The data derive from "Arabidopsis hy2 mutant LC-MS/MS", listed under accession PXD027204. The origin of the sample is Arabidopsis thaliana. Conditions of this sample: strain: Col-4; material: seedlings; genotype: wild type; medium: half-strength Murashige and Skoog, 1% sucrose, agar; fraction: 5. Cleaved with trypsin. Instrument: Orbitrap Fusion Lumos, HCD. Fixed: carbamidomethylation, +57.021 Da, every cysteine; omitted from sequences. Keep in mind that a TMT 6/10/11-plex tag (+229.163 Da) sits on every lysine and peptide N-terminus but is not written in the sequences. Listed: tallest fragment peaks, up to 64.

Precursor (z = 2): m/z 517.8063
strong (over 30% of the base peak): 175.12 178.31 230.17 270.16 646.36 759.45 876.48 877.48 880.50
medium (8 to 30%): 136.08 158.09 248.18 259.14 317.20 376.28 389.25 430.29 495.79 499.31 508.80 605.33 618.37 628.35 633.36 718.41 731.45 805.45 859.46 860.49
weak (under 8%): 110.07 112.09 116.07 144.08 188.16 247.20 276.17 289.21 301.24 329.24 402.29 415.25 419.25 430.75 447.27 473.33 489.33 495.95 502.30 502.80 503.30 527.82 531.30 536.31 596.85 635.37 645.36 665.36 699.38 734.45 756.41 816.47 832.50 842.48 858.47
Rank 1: SLSEITR
Match probability: 55%
Next best: SISEITR (35%)
Annotated peaks for the leading candidate:
ion	m/z
Imm-R-NH3	112.09
y1-NH3+	158.09
y1+	175.12
intact tag	230.17
y2-NH3+	259.14
y2+	276.17
a1+	289.21
b1+	317.20
y3+	389.25
a2+	402.29
b2+	430.29
a3+	489.33
b3-H2O+	499.31
prec-H2O++	508.80
y5+	605.33
a4+	618.37
b4-H2O+	628.35
b4+	646.36
y6+	718.41
a5+	731.45
b5+	759.45
b6-H2O+	842.48